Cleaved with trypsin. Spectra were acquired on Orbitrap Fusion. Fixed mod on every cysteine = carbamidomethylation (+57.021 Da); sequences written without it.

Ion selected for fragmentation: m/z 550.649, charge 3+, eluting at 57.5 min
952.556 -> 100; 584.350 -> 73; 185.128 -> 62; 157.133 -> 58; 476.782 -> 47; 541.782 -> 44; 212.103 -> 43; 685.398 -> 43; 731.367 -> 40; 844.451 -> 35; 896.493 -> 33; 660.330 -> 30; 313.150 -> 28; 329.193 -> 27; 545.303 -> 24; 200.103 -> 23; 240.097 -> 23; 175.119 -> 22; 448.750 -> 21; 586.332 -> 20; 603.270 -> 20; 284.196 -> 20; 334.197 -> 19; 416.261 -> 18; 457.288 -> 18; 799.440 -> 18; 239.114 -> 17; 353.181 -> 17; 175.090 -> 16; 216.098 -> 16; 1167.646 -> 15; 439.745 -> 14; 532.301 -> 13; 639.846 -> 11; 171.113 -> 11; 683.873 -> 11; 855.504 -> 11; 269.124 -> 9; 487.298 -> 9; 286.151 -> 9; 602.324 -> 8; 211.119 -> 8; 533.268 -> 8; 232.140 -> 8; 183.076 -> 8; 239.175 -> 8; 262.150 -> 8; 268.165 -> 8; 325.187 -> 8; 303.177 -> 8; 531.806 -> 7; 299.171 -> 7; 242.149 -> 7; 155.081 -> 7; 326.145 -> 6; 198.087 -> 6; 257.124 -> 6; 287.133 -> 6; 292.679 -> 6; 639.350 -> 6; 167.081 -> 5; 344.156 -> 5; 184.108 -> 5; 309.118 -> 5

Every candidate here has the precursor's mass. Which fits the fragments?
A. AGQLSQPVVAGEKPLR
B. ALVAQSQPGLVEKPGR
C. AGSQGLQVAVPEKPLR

It is B, ALVAQSQPGLVEKPGR.

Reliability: confident
Peak labels: 155.081 (internal PG), 157.133 (a2), 171.113 (internal VA), 175.119 (y1), 185.128 (b2), 198.087 (internal QS-H2O), 200.103 (internal AQ), 216.098 (internal QS), 232.140 (y2), 268.165 (internal PGL), 269.124 (internal AQS-H2O), 284.196 (b3), 287.133 (internal AQS), 299.171 (internal VAQ), 313.150 (internal SQP), 326.145 (internal QSQ-H2O), 329.193 (y3), 334.197 (y6-H2O++), 344.156 (internal QSQ), 457.288 (y4), 476.782 (y9++), 531.806 (y10-H2O++), 532.301 (y10-NH3++), 586.332 (y5), 639.350 (y12-H2O++), 639.846 (y12-NH3++), 683.873 (y13++), 685.398 (y6), 855.504 (y8), 952.556 (y9), 1167.646 (y11)
Probably co-isolated: QQLADELQR, 2+, precursor 550.79. Ions: 257.124 (b2), 303.177 (y2), 416.261 (y3), 545.303 (y4), 660.330 (y5), 731.367 (y6), 844.451 (y7)